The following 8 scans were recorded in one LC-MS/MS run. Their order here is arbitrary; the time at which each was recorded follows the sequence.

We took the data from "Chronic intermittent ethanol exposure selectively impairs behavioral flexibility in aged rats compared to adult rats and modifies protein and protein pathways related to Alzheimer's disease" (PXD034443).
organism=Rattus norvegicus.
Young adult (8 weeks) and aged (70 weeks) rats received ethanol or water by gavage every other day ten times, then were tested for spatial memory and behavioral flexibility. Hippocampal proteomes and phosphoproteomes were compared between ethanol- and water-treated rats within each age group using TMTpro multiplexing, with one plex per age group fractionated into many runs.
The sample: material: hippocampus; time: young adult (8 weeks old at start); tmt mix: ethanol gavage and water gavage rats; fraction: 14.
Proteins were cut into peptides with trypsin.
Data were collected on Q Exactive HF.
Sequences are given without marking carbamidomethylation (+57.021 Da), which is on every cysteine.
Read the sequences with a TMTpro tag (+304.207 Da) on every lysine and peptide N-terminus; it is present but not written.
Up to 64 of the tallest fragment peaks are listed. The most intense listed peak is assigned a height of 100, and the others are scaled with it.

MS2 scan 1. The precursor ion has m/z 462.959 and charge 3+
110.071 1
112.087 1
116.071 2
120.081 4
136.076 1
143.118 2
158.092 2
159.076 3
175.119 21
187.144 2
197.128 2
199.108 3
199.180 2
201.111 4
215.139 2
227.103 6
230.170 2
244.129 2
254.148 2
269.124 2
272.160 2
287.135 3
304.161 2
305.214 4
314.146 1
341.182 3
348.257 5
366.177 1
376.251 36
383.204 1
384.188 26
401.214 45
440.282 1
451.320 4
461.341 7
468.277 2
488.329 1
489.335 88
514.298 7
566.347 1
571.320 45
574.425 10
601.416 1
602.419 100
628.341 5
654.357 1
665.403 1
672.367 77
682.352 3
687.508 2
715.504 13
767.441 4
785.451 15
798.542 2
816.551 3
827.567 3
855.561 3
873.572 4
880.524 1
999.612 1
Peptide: ALLITGIPER
ID confidence: 99%
Explained peaks:
175.119 y1
304.161 y2
401.214 y3
201.111 y3++
514.298 y4
571.320 y5
672.367 y6
785.451 y7
376.251 b1
489.335 b2
602.419 b3
715.504 b4
816.551 b5
873.572 b6
158.092 y1-NH3
287.135 y2-NH3
383.204 y3-H2O
384.188 y3-NH3
654.357 y6-H2O
767.441 y7-H2O
880.524 y8-H2O
798.542 b5-H2O
855.561 b6-H2O
348.257 a1
461.341 a2
574.425 a3
687.508 a4
159.076 internal TG
187.144 internal IT-CO
197.128 internal IT-H2O
199.108 internal PE-CO
215.139 internal IT
227.103 internal PE
254.148 internal ITG-H2O
272.160 internal ITG
112.087 imm(R-NH3)
305.214 whole tag
Elution time: 76.0 minutes

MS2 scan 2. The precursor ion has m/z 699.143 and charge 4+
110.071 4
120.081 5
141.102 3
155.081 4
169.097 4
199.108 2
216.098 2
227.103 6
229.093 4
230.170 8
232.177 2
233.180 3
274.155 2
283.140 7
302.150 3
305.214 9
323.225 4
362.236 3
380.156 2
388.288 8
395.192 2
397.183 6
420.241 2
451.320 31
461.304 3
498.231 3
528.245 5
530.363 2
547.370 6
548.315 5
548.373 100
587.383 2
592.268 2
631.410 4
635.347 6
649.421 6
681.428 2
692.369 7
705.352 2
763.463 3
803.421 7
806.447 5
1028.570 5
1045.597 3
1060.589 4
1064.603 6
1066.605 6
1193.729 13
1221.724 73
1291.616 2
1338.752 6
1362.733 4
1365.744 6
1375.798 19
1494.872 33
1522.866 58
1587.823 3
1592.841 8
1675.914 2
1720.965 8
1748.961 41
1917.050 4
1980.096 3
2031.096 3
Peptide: GWSGPKPGFPEPANNTPK
ID confidence: 99%
Explained peaks:
451.320 y1
548.373 y2
649.421 y3
763.463 y4
1045.597 y7
362.236 b1
548.315 b2
635.347 b3
692.369 b4
1221.724 b6
1375.798 b8
1522.866 b9
1748.961 b11
1917.050 b13
2031.096 b14
530.363 y2-H2O
631.410 y3-H2O
1028.570 y7-NH3
1193.729 a6
1494.872 a9
1720.965 a11
141.102 internal PA-CO
155.081 internal GP
169.097 internal PA
199.108 internal TP
216.098 internal NT
227.103 internal PE
229.093 internal NN
283.140 internal PAN
302.150 internal PGF
395.192 internal PEPA
397.183 internal PANN
498.231 internal PANNT
528.245 internal PGFPE
587.383 internal GPK
120.081 imm(F)
305.214 whole tag
Elution time: 60.3 minutes

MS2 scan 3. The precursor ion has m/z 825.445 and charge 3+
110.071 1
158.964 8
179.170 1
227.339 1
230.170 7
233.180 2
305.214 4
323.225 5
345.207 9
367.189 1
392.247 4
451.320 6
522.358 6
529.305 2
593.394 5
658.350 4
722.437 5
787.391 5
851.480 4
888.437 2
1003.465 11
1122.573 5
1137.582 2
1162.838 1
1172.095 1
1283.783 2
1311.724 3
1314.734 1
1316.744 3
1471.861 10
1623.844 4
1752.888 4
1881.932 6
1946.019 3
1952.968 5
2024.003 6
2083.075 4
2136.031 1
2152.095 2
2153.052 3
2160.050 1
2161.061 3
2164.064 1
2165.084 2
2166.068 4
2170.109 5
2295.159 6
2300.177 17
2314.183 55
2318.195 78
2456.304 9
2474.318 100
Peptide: SHEETDSTKEEAAK
ID confidence: 99%
Explained peaks:
451.320 y1
522.358 y2
593.394 y3
722.437 y4
851.480 y5
1283.783 y6
1471.861 y8
1946.019 y12
2083.075 y13
392.247 b1
529.305 b2
658.350 b3
787.391 b4
888.437 b5
1003.465 b6
1623.844 b9
1752.888 b10
1881.932 b11
1952.968 b12
2024.003 b13
2474.318 p
110.071 imm(H)
305.214 whole tag
Elution time: 26.8 minutes

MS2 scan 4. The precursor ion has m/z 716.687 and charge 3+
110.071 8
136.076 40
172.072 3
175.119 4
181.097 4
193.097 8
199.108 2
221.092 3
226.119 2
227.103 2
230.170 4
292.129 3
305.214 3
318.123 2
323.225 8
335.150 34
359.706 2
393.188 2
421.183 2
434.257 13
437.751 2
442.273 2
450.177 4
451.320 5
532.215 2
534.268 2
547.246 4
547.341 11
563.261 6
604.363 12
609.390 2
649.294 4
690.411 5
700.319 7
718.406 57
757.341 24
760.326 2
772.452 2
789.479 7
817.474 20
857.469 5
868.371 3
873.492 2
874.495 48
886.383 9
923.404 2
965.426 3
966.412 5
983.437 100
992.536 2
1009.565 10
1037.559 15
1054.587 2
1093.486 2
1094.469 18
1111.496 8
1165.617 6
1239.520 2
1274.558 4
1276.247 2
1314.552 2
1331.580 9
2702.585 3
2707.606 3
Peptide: EIGNVGYQPEGHLDCR
ID confidence: 99%
Explained peaks:
175.119 y1
335.150 y2
450.177 y3
563.261 y4
700.319 y5
757.341 y6
886.383 y7
983.437 y8
1111.496 y9
1274.558 y10
1331.580 y11
434.257 b1
547.341 b2
604.363 b3
718.406 b4
817.474 b5
874.495 b6
1037.559 b7
1165.617 b8
318.123 y2-NH3
868.371 y7-H2O
965.426 y8-H2O
966.412 y8-NH3
1093.486 y9-H2O
1094.469 y9-NH3
547.246 y9-H2O++
1314.552 y11-NH3
857.469 b6-NH3
690.411 a4
789.479 a5
1009.565 a7
172.072 internal GN
193.097 internal GY-CO
199.108 internal PE-CO
221.092 internal GY
226.119 internal QP
227.103 internal PE
292.129 internal YQ
421.183 internal PEGH
534.268 internal PEGHL
649.294 internal PEGHLD
110.071 imm(H)
136.076 imm(Y)
305.214 whole tag
Elution time: 45.0 minutes

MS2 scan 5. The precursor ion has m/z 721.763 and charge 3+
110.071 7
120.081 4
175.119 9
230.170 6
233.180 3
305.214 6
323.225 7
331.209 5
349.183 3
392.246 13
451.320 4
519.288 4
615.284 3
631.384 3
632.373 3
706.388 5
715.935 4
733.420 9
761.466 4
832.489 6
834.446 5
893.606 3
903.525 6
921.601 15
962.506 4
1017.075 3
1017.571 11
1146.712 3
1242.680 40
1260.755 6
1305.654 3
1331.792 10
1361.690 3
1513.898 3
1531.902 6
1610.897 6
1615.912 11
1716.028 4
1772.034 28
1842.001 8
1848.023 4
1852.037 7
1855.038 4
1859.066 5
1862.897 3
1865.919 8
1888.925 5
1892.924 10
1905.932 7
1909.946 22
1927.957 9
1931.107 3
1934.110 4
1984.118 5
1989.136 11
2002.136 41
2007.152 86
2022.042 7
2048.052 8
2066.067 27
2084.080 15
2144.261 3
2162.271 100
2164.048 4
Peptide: SPKPQNAVTIAVSSR
ID confidence: 99%
Explained peaks:
175.119 y1
349.183 y3
519.288 y5
632.373 y6
733.420 y7
832.489 y8
903.525 y9
1017.571 y10
1242.680 y12
1772.034 y14
392.246 b1
921.601 b3
1146.712 b5
1260.755 b6
1331.792 b7
715.935 b8++
1531.902 b9
1716.028 b11
1513.898 b9-H2O
893.606 a3
305.214 whole tag
Elution time: 47.0 minutes

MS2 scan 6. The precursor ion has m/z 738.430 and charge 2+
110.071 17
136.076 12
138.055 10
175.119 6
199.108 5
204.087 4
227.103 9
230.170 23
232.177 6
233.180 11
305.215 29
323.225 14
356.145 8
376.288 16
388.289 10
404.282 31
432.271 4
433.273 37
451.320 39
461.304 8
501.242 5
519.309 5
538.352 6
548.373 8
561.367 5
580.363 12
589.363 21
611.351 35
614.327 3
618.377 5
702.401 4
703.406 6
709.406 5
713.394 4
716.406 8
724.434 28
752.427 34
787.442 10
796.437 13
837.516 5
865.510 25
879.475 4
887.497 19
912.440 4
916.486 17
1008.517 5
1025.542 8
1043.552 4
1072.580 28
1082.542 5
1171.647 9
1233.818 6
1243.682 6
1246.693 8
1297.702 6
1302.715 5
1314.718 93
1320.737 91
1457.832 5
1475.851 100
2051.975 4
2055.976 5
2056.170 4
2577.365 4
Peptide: VGQYICK
ID confidence: 99%
Explained peaks:
451.320 y1
611.351 y2
724.434 y3
887.497 y4
1072.580 y6
404.282 b1
461.304 b2
589.363 b3
752.427 b4
865.510 b5
1025.542 b6
1008.517 b6-NH3
376.288 a1
561.367 a3
837.516 a5
1475.851 p
136.076 imm(Y)
305.215 whole tag
Elution time: 54.7 minutes

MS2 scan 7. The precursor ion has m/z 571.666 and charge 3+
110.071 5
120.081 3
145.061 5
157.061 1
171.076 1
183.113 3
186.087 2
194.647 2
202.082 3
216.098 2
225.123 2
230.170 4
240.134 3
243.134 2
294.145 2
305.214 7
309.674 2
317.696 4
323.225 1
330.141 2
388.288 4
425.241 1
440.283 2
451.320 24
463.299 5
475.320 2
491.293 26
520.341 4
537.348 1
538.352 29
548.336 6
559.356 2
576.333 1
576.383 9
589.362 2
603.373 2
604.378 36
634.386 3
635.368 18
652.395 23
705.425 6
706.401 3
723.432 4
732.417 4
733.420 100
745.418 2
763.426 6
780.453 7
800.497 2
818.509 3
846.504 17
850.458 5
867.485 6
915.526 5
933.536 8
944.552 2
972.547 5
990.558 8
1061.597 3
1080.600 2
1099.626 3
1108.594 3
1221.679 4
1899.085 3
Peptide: WLELSGANSK
ID confidence: 99%
Explained peaks:
451.320 y1
538.352 y2
652.395 y3
723.432 y4
780.453 y5
867.485 y6
491.293 b1
604.378 b2
733.420 b3
846.504 b4
933.536 b5
990.558 b6
1061.597 b7
520.341 y2-H2O
634.386 y3-H2O
635.368 y3-NH3
317.696 y3-H2O++
706.401 y4-NH3
763.426 y5-NH3
850.458 y6-NH3
425.241 y6-H2O++
915.526 b5-H2O
972.547 b6-H2O
463.299 a1
576.383 a2
705.425 a3
818.509 a4
145.061 internal SG
186.087 internal AN
202.082 internal NS
216.098 internal SGA
225.123 internal LE-H2O
243.134 internal LE
330.141 internal SGAN
305.214 whole tag
Elution time: 72.6 minutes

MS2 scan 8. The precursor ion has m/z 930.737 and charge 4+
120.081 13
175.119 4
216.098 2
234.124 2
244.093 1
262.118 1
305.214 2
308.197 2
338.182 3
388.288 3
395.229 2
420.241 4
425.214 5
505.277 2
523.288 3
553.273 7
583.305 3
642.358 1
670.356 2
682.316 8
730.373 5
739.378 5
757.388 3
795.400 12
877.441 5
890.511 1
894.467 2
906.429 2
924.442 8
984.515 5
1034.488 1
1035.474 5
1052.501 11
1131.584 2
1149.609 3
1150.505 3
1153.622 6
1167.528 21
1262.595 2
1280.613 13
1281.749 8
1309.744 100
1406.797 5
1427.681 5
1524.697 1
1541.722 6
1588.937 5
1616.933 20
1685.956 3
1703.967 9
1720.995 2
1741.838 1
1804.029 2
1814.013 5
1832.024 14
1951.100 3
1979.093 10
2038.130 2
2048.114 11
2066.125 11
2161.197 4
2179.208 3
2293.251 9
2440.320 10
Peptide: DYFFKPPISQFSLNFLDQELEQSYR
ID confidence: 99%
Explained peaks:
175.119 y1
338.182 y2
425.214 y3
553.273 y4
682.316 y5
795.400 y6
924.442 y7
1052.501 y8
1167.528 y9
1280.613 y10
1427.681 y11
1541.722 y12
1741.838 y14
420.241 b1
583.305 b2
730.373 b3
877.441 b4
1309.744 b5
1406.797 b6
1616.933 b8
1703.967 b9
1832.024 b10
1979.093 b11
2066.125 b12
2179.208 b13
2293.251 b14
2440.320 b15
906.429 y7-H2O
1034.488 y8-H2O
1035.474 y8-NH3
1150.505 y9-NH3
1262.595 y10-H2O
1524.697 y12-NH3
1685.956 b9-H2O
1814.013 b10-H2O
2048.114 b12-H2O
2161.197 b13-H2O
1281.749 a5
1588.937 a8
1804.029 a10
1951.100 a11
2038.130 a12
216.098 internal SQ
234.124 internal NF-CO
244.093 internal DQ
262.118 internal NF
308.197 internal PPI
395.229 internal PPIS
523.288 internal PPISQ
670.356 internal PPISQF
890.511 internal YFFK
120.081 imm(F)
305.214 whole tag
Elution time: 102.0 minutes